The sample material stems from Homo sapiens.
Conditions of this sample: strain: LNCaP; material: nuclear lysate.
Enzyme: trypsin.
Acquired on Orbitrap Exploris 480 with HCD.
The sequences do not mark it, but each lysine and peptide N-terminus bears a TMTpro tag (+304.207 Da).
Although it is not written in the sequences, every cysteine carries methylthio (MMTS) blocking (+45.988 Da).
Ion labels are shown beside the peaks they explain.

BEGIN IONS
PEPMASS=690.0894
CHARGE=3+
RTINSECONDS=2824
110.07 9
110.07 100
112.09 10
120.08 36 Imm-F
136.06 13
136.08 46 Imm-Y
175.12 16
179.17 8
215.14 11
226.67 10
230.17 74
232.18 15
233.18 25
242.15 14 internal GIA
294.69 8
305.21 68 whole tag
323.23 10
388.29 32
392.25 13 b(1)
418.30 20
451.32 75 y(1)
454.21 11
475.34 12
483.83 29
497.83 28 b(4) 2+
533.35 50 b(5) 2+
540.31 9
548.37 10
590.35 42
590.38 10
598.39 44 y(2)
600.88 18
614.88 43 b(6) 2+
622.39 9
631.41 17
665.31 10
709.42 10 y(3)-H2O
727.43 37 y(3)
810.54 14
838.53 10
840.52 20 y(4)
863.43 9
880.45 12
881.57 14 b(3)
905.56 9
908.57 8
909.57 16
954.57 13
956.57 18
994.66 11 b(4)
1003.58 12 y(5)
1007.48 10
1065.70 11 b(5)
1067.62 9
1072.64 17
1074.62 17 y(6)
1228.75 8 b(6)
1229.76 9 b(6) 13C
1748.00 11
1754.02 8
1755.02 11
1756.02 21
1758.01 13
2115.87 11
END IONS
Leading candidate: SKGIAYIEFK [very strong]
Modifications: only the fixed ones | Theoretical neutral mass: 2067.2550 Da | Error: -4.2 ppm | Matched intensity: 43% | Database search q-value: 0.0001 | Measured neutral mass: 2067.246 Da | Order not shown by the fragments: K2-G3